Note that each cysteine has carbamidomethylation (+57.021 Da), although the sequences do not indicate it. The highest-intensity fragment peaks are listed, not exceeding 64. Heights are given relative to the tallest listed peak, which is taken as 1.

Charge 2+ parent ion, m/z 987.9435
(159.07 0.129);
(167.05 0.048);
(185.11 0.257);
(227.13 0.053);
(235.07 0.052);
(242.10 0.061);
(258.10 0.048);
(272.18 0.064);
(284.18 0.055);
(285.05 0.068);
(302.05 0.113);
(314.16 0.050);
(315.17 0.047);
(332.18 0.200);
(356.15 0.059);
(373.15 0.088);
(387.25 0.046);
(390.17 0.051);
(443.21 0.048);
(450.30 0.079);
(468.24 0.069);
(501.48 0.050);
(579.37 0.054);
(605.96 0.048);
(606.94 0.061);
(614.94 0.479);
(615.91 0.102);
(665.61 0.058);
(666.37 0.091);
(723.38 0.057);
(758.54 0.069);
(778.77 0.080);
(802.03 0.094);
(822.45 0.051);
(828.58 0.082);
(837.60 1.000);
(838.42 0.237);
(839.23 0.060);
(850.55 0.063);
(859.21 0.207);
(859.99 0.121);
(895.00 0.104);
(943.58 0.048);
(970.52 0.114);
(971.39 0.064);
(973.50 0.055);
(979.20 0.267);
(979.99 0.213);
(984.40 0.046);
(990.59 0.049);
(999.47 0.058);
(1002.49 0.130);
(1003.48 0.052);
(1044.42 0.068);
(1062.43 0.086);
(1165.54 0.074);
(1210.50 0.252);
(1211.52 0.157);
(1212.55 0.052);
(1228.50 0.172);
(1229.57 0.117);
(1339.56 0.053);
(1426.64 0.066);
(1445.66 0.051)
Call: WDASASEPEYMEEVR[+10.0083]R[+10.0083] (prob. 99%)
Modifications: a heavy SILAC label on R15 and a heavy SILAC label on R16
Formula: C71[13C]12H123N15[15N]8O30S
Explained intensity: 55%
Backbone bonds with an ion: 9 of 15
Taxon: Homo sapiens
Order not shown by the fragments: A5-E7, P8-E9, Y10-E12, V14-R15
Ions assigned: 837.60 -> y14++, 614.94 -> y9++, 979.20 -> prec-H2O++, 185.11 -> y1+, 1210.50 -> y9-H2O+, 1228.50 -> y9+, 1002.49 -> y7+, 1229.57 -> y9+ M+1, 302.05 -> b2+, 895.00 -> y15++, 802.03 -> y13++, 373.15 -> b3+, 828.58 -> y14-H2O++, 450.30 -> y3+, 758.54 -> y12++, 285.05 -> b2-NH3+, 1426.64 -> y11-H2O+, 356.15 -> b3-NH3+, 284.18 -> b2-H2O+, 973.50 -> b9+, 579.37 -> y4+, 1339.56 -> y10-H2O+, 1003.48 -> y7+ M+1, 822.45 -> y6-NH3+, 167.05 -> y1-H2O+, 984.40 -> y7-H2O+

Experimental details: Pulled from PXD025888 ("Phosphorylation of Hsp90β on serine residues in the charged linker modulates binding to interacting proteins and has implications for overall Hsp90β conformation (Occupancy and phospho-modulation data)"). organism=Homo sapiens. MS instrument: Orbitrap Fusion. The fragment scans are low resolution (about ±0.5 m/z).